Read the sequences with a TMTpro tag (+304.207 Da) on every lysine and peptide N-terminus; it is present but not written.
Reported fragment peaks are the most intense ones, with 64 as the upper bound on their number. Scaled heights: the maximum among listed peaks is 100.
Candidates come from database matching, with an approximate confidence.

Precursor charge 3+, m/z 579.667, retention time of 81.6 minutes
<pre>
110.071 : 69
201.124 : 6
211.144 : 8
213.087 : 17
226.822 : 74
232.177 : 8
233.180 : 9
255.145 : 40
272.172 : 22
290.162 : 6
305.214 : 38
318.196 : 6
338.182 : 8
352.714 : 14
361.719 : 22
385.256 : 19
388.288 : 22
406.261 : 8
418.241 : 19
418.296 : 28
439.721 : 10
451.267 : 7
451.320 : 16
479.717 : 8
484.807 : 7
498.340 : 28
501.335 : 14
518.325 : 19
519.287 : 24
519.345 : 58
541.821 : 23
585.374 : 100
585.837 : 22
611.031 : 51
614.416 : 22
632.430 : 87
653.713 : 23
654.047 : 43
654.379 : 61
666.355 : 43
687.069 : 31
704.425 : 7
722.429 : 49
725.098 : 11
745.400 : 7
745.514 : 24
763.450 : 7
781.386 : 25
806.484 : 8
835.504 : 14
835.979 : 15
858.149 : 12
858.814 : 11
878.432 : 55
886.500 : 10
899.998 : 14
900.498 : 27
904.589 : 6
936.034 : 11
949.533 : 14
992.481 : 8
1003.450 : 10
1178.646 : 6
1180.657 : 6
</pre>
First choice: LTLINPDFTTAAR (confidence 99%)
Modifications: only the fixed ones
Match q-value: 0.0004
Source protein: Flagellar P-ring protein (flgI, Q6MQD7)
Protein positions: 181-193
Marked peaks:
305.21: cleaved tag
418.24: y4
418.30: b1
439.72: y8^2
501.34: b2-H2O
519.29: y5
519.35: b2
614.42: b3-H2O
632.43: b3
666.36: y6
745.51: b4
781.39: y7
878.43: y8
992.48: y9

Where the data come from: The sample was taken from Bdellovibrio bacteriovorus HD100. The sample: strain: HD100 and K-12 MG1655; material: cell pellet; genotype: wild type; medium: Ca/HEPES buffer. Enzymatic digestion was performed using trypsin. Instrument | Orbitrap Fusion Lumos.